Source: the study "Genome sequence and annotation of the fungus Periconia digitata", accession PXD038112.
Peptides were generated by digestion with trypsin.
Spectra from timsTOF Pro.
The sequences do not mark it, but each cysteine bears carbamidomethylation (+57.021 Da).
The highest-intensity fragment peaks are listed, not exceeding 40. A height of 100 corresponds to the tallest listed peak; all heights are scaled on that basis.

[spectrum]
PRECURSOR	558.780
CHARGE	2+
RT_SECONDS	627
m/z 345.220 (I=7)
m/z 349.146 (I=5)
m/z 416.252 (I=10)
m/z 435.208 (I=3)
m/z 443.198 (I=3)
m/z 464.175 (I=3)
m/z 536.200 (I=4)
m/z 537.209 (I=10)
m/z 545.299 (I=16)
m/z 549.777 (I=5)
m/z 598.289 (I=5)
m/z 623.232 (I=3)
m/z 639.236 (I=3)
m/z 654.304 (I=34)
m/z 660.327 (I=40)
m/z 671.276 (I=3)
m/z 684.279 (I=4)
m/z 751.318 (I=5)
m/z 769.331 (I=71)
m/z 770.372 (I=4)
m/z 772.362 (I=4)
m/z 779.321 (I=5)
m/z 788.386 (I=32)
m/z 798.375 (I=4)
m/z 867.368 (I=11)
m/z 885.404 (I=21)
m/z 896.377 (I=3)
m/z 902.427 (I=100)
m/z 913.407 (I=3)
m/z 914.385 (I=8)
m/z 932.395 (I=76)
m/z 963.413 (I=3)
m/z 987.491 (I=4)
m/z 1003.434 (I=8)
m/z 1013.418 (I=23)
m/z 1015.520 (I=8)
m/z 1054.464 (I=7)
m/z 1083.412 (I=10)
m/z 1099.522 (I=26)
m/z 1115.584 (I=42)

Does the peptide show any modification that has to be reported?
No, there is none to report.

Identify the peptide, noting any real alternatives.
TLNQDEAVAR
Match probability: 0.99
Close rivals: none

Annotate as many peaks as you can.
345.220	y3
416.252	y4
443.198	y8-NH3²⁺
545.299	y5
549.777	precursor-H2O²⁺
660.327	y6
684.279	b6-NH3
770.372	y7-H2O
788.386	y7
885.404	y8-NH3
902.427	y8
1015.520	y9